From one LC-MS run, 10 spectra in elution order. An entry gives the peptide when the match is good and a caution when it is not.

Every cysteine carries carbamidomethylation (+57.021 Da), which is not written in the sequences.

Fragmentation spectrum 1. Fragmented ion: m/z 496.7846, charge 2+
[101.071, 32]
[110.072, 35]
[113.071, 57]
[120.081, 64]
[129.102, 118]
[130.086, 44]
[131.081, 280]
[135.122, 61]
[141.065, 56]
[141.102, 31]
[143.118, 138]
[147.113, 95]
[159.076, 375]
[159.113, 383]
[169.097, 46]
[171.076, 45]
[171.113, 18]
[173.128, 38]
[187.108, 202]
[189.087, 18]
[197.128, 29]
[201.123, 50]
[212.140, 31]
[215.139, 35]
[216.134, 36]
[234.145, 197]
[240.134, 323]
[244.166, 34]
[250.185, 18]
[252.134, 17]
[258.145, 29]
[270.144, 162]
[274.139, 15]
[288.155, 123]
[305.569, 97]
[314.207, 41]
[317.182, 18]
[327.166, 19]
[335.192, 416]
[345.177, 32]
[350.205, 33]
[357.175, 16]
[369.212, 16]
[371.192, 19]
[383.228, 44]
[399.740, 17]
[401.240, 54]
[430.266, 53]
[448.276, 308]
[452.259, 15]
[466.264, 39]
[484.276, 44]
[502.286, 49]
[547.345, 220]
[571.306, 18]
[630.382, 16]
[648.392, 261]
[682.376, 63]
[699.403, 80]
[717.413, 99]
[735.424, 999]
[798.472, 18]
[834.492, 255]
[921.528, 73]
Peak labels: y1-18 (129.102); y1-17 (130.086); a2 (131.081); b2-18 (141.065); y1 (147.113); b2 (159.076); SV-28 internal (159.113); SV-18 internal (169.097); ST-18 internal (171.076); TV-28 internal (173.128); SV internal (187.108); ST internal (189.087); LT-18 internal (197.128); TV internal (201.123); LT internal (215.139); y2-18 (216.134); y2 (234.145); b3-18 (240.134); b3 (258.145); VST-18 internal (270.144); SVS internal (274.139); VST internal (288.155); TVL internal (314.207); y3-18 (317.182); b4-18 (327.166); y3 (335.192); b4 (345.177); STVL internal (401.240); y4-18 (430.266); y4 (448.276); y9-18^2 (452.259); y5 (547.345); y6-18 (630.382); y6 (648.392); y7-18 (717.413); y7 (735.424); y8 (834.492); y9 (921.528)
Interpretation: ASVSTVLTSK
Posterior probability: 99%
Bond coverage: 9 of 9

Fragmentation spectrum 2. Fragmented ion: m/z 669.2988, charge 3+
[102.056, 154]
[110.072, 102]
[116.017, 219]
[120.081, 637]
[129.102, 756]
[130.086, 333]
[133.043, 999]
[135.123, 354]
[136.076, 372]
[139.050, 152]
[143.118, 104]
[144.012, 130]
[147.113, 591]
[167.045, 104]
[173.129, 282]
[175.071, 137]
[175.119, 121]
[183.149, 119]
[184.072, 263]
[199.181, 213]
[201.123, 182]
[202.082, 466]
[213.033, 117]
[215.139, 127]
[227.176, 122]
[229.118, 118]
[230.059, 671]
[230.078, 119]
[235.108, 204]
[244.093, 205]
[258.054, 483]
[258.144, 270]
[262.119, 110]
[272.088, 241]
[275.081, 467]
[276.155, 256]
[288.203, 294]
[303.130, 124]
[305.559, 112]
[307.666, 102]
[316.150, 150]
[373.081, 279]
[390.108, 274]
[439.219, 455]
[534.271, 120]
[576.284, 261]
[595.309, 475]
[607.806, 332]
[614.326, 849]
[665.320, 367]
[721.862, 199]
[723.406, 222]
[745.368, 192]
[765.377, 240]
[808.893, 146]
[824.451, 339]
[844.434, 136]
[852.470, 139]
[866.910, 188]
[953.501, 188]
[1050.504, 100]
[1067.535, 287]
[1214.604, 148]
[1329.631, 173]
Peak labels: Imm-E (102.056); Imm-F (120.081); y1-18 (129.102); y1-17 (130.086); a1 (133.043); Imm-Y (136.076); y1 (147.113); SL-28 internal (173.129); SS internal (175.071); SL internal (201.123); ND-28 internal (202.082); LD internal (229.118); ND internal (230.078); NE internal (244.093); b2-17 (258.054); y2-18 (258.144); FN internal (262.119); b2 (275.081); y2 (276.155); SLD internal (316.150); b3-17 (373.081); b3 (390.108); y3 (439.219); y9^2 (534.271); y5 (595.309); y10^2 (607.806); y11^2 (665.320); y12^2 (721.862); y6 (723.406); y13^2 (765.377); y14^2 (808.893); y7 (824.451); y8 (953.501); y9-17 (1050.504); y9 (1067.535); y10 (1214.604); y11 (1329.631)
Interpretation: CNDSSLDFNETKGVYEK
Posterior probability: 99%
Bond coverage: 14 of 16; Source protein: Sarcoplasmic/endoplasmic reticulum calcium ATPase 1 (Atp2a1, Q8R429); Species: Mus musculus

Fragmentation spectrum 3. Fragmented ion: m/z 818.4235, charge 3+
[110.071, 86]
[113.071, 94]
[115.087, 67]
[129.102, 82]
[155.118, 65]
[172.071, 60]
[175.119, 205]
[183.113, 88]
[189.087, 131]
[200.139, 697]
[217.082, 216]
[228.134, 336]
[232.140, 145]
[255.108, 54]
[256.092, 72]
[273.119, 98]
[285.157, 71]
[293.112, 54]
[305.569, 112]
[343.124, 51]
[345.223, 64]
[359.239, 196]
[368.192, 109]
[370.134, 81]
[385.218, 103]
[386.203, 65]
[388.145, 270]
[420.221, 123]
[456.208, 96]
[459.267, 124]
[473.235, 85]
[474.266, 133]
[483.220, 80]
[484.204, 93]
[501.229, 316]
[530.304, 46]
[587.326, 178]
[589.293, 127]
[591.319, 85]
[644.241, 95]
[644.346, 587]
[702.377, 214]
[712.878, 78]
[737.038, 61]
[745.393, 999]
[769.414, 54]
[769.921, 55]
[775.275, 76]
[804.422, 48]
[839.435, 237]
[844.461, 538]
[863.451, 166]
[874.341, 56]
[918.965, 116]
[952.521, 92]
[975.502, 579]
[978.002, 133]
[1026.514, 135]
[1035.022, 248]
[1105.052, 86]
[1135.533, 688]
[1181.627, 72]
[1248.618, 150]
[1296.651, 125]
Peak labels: Imm-H (110.071); y1 (175.119); y3 (359.239); b3-17 (368.192); b3 (385.218); y7^2 (420.221); KDTQ internal (473.235); y4 (474.266); y5 (589.293); y10^2 (591.319); y6 (702.377); y12^2 (712.878); y13^2 (769.414); y13^2 M+1 (769.921); y7 (839.435); y15^2 (863.451); y16-17^2 (918.965); y8 (952.521); y17^2 (978.002); y18-17^2 (1026.514); y18^2 (1035.022); y10 (1181.627); y11 (1296.651)
Interpretation: N(+0.98)LRNTQGMLKDTQLHLDDALR
Posterior probability: 85%
Bond coverage: 14 of 20; Source protein: Myosin-4 (Myh4, Q5SX39); Species: Mus musculus

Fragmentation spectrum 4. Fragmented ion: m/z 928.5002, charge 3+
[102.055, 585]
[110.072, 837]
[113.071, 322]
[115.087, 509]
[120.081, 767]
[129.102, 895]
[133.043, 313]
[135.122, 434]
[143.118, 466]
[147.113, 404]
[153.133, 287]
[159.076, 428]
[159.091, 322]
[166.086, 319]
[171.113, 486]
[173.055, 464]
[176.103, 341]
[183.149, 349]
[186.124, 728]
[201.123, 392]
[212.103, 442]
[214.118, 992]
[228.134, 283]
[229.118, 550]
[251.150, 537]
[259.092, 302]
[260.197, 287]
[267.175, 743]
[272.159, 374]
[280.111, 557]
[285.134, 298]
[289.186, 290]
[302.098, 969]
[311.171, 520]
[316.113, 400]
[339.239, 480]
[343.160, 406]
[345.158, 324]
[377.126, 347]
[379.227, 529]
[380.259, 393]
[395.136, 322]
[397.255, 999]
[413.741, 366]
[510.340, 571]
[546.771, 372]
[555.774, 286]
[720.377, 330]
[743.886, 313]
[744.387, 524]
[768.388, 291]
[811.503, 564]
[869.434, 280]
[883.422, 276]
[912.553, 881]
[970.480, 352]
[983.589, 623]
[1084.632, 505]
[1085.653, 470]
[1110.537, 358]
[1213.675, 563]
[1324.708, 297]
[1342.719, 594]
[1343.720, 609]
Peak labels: Imm-E (102.055); Imm-H (110.072); y1-18 (129.102); y1 (147.113); b2 (173.055); y2 (260.197); b3 (302.098); PLK internal (339.239); NVE internal (343.160); y3 (397.255); y4 (510.340); b7 (768.388); y7 (811.503); b8 (869.434); y8 (912.553); b9 (970.480); y9 (983.589); y10 (1084.632); y11 (1213.675); y12-18 (1324.708); y12 (1342.719); y12 M+1 (1343.720)
Interpretation: DGEPLKQTTRVNVEETATSTILHIK via the M+3 peak
Posterior probability: 85%
Other contenders: DGEPLKQTTRVN(+0.98)VEETATSTILHIK via the M+2 peak 15%
Bond coverage: 15 of 24; Source protein: Titin (Ttn, A2ASS6); Species: Mus musculus

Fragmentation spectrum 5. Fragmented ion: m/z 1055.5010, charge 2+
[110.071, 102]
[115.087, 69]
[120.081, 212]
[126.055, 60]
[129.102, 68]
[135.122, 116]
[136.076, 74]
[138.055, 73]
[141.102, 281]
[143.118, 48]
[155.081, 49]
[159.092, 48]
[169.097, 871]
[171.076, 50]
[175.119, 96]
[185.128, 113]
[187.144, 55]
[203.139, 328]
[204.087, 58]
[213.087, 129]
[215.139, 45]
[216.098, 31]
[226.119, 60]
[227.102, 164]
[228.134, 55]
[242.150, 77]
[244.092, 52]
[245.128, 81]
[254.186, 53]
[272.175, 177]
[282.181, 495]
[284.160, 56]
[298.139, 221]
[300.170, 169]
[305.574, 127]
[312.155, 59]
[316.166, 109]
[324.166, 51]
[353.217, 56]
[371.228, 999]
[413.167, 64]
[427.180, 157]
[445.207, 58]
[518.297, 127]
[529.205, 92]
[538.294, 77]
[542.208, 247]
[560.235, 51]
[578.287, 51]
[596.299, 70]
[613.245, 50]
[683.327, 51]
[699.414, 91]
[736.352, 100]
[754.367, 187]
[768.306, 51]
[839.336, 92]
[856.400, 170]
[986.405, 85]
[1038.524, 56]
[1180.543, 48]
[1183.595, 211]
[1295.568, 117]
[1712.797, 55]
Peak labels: Imm-F (120.081); y2-18 (185.128); y2 (203.139); PAL internal (282.181); PEA internal (298.139); PDV internal (312.155); AFP internal (316.166); y4-18 (353.217); y4 (371.228); DPEA internal (413.167); PDVD internal (427.180); PEAF internal (445.207); y5 (518.297); PDVDD internal (542.208); b6-18 (578.287); b6 (596.299); b7 (683.327); b8-18 (736.352); b8 (754.367); b12 (1180.543); b13 (1295.568)
Interpretation: TDK(+6.02)SSASAPDVDDPEAFPALA
Posterior probability: 90%
Bond coverage: 8 of 20; Source protein: SERPINE1 mRNA-binding protein 1 (Serbp1, Q9CY58); Species: Mus musculus

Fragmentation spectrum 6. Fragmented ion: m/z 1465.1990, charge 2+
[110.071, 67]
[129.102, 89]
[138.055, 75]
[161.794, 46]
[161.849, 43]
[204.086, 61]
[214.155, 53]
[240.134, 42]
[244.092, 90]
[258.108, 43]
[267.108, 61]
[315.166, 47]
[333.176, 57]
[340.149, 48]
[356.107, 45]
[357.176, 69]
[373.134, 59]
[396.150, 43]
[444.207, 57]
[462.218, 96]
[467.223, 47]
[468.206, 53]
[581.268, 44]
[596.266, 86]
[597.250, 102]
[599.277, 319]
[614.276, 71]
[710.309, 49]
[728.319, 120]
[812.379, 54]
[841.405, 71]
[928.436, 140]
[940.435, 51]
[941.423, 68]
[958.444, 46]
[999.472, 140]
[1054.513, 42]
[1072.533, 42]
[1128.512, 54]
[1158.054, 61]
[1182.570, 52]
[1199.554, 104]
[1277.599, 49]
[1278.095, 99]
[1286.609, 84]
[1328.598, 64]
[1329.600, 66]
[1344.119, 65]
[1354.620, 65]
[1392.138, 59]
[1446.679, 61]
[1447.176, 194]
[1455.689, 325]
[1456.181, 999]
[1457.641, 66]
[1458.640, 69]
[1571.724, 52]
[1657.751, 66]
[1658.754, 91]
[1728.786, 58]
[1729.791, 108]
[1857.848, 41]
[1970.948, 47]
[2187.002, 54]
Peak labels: Imm-H (110.071); y1-18 (129.102); a2 (214.155); DQ internal (244.092); QE internal (258.108); EH internal (267.108); y3-18 (315.166); y3 (333.176); b3-17 (340.149); b3 (357.176); DQE internal (373.134); EHE internal (396.150); y4-18 (444.207); y4 (462.218); b4-18 (467.223); b4-17 (468.206); y5-18 (581.268); b5-18 (596.266); b5-17 (597.250); y5 (599.277); b5 (614.276); y6-18 (710.309); y6 (728.319); b7-17 (812.379); y7 (841.405); y8 (928.436); b8-18 (940.435); b8-17 (941.423); b8 (958.444); y9 (999.472); b9-17 (1054.513); y10 (1128.512); y21^2 (1158.054); b10-18 (1182.570); y11 (1199.554); y23-18^2 (1277.599); y23-17^2 (1278.095); y23^2 (1286.609); y12 (1328.598); y12 M+1 (1329.600); y24^2 (1344.119); b24-17^2 (1354.620); y25-17^2 (1392.138); prec-18^2 (1455.689); prec-17^2 (1456.181); y13 (1457.641); y13 M+1 (1458.640); y15 (1657.751); y15 M+1 (1658.754); y16 (1728.786); b15 (1729.791); y17 (1857.848); y20 (2187.002)
Interpretation: QIDQEKSELQ(+0.98)ASLEEAEASLEHEEGK via the M+1 peak
Posterior probability: 60%
Other contenders: QIDQEKSELQASLEEAEASLEHEEGK via the M+2 peak 30%
Source protein: Myosin-4 (Myh4, Q5SX39); Species: Mus musculus

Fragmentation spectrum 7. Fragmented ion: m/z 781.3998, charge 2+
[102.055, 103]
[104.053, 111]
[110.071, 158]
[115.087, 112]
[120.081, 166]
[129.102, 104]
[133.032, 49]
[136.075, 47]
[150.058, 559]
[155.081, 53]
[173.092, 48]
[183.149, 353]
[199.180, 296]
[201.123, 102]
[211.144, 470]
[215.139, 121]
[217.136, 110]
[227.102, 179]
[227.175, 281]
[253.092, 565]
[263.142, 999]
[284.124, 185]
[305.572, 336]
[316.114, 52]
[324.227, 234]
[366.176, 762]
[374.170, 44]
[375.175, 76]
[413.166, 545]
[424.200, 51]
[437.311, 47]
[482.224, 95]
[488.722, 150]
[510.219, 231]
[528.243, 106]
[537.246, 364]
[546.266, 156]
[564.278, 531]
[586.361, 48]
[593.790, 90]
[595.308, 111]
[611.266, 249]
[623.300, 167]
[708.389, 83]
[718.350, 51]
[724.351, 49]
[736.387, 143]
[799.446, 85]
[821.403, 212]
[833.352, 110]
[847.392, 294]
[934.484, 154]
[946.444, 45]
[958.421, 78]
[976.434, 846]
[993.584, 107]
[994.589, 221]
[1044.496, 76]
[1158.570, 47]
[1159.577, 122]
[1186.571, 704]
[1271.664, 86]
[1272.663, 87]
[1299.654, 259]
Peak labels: Imm-E (102.055); Imm-M (104.053); Imm-H (110.071); y1 (150.058); PG internal (155.081); LP-28 internal (183.149); LI-28 internal (199.180); LP internal (211.144); EP internal (227.102); LI internal (227.175); b2 (253.092); y2 (263.142); PGE internal (284.124); GEE internal (316.114); PLI internal (324.227); b3 (366.176); PGEE internal (413.166); b8^2 (424.200); PLIL internal (437.311); PTPGE internal (482.224); b9^2 (488.722); PGEEP internal (510.219); b10-18^2 (528.243); b10^2 (537.246); b5-18 (546.266); b5 (564.278); y5 (586.361); b11^2 (593.790); PTPGEE internal (611.266); PGEEPL internal (623.300); b7 (718.350); b8 (847.392); b9-18 (958.421); b9 (976.434); a11 (1158.570); b11 (1186.571); a12 (1271.664); a12 M+1 (1272.663); b12 (1299.654)
Interpretation: DHLPTPGEEPLILM
Posterior probability: 99%
Bond coverage: 10 of 13; Source protein: NADH-cytochrome b5 reductase 3 (Cyb5r3, Q9DCN2); Species: Mus musculus

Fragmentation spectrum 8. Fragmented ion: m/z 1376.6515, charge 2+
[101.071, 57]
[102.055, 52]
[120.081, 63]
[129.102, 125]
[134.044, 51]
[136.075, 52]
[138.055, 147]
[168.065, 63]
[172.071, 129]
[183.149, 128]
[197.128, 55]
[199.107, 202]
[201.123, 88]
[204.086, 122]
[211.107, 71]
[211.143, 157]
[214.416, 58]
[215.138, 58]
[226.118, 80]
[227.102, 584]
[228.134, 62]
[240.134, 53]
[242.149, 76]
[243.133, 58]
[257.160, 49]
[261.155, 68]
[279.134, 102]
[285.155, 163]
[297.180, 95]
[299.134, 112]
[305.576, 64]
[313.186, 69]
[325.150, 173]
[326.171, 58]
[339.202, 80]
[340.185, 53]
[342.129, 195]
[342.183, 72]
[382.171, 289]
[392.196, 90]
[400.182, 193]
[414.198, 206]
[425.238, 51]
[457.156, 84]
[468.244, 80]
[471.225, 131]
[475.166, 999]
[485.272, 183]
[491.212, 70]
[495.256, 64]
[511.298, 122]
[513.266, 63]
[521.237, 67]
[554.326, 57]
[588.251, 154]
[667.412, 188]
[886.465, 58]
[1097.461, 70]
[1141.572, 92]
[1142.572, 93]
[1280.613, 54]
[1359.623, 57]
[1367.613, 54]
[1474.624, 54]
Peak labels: Imm-Q (101.071); a1 (102.055); Imm-F (120.081); y1 (134.044); Imm-Y (136.075); a2 (201.123); b2-18 (211.107); NGL internal (285.155); PSK internal (313.186); b3-18 (325.150); QLP internal (339.202); LPE internal (340.185); PED internal (342.129); PIM internal (342.183); b4-18 (382.171); b4 (400.182); y4-18 (457.156); QLPE internal (468.244); PIME internal (471.225); y4 (475.166); a5 (485.272); b5-18 (495.256); b5 (513.266); PSKIQ internal (554.326); y5 (588.251); PSKIQL internal (667.412); y10 (1141.572); y10 M+1 (1142.572)
Interpretation: EVNGLPIMESNYFDPSKIQLPEDD via the M+2 peak
Posterior probability: 85%
Bond coverage: 6 of 23; Source protein: NADH dehydrogenase [ubiquinone] 1 beta subcomplex subunit 11, mitochondrial (Ndufb11, O09111); Species: Mus musculus

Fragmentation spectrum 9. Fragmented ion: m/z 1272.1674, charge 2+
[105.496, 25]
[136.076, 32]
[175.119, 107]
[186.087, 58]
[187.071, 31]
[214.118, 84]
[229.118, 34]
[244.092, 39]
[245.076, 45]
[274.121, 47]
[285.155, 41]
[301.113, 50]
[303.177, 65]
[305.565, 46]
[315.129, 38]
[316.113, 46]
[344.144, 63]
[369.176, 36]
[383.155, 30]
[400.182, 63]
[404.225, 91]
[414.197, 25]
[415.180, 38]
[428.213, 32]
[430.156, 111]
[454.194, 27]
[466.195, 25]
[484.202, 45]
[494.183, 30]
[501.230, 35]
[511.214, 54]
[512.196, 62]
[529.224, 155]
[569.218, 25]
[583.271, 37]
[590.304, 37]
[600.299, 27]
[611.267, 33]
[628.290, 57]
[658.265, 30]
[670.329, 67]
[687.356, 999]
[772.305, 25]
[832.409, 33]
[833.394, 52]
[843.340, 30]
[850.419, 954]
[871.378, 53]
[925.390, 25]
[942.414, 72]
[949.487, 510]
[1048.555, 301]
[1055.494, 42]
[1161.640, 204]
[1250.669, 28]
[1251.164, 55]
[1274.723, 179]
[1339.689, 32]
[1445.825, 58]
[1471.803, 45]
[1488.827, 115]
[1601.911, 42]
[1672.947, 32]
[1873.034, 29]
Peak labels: Imm-Y (136.076); y1 (175.119); NA internal (186.087); AD internal (187.071); b2 (214.118); EV internal (229.118); GGE internal (244.092); DE internal (245.076); b3 (285.155); NAD internal (301.113); y2 (303.177); GGEA internal (315.129); ADE internal (316.113); DEV internal (344.144); b4-17 (383.155); b4 (400.182); y3 (404.225); ADEV internal (415.180); NADE internal (430.156); a5 (501.230); b5-18 (511.214); b5-17 (512.196); b5 (529.224); y4 (590.304); a6 (600.299); b6-17 (611.267); b6 (628.290); y5-17 (670.329); y5 (687.356); y6-18 (832.409); y6-17 (833.394); y6 (850.419); b9 (871.378); b10-17 (925.390); b10 (942.414); y7 (949.487); y8 (1048.555); b11 (1055.494); y9 (1161.640); y10 (1274.723); y12-17 (1471.803); y12 (1488.827); y13 (1601.911); y14 (1672.947)
Interpretation: VNADEVGGEALGR(+0.98)LLVVYPWTQR
Posterior probability: 90%
Bond coverage: 18 of 22

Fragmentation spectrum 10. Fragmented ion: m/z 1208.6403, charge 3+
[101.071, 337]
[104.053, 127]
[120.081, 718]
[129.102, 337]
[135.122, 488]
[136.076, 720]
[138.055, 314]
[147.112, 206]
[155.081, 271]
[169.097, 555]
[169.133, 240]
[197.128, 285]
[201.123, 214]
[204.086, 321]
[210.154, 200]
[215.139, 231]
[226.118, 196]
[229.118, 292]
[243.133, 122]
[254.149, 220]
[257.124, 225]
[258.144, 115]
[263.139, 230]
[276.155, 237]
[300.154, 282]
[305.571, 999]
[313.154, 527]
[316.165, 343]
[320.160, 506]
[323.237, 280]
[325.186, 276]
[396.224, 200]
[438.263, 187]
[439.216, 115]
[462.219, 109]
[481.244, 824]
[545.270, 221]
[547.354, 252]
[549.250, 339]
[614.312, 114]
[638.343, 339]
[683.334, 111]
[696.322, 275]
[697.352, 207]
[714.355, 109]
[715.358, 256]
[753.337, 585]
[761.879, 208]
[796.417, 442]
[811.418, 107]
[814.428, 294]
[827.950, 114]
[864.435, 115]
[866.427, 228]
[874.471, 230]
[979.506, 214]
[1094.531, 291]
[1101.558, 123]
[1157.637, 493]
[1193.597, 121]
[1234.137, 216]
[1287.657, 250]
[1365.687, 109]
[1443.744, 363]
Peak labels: Imm-Q (101.071); Imm-F (120.081); y1-18 (135.122); y2 (210.154); y3 (323.237); y4 (438.263); b5 (547.354); y6 (638.343); y8 (874.471); y25^2 (1234.137); y12 (1287.657); y14 (1443.744)
Interpretation: K(+6.02)LDALTTGFGFPVGAATLADEVGVDVAQHVAEDLGK(+6.02)
Posterior probability: 90%
Bond coverage: 9 of 35; Source protein: Trifunctional enzyme subunit alpha, mitochondrial (Hadha, Q8BMS1); Species: Mus musculus

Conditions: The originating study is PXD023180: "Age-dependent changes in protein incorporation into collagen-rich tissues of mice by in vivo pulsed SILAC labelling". Sample organism: Mus musculus. Bone/cartilage: DTT/IAA, 4 M GuHCl, trypsin; plasma and cryomilled skin: urea/SDS extraction, methanol/chloroform precipitation, trypsin; C18 SPE. Nano-LC (50 cm EASY-Spray, 60 min gradient) on Orbitrap Fusion Lumos or Q Exactive HF. Proteolysis: trypsin. Fragmentation used: HCD.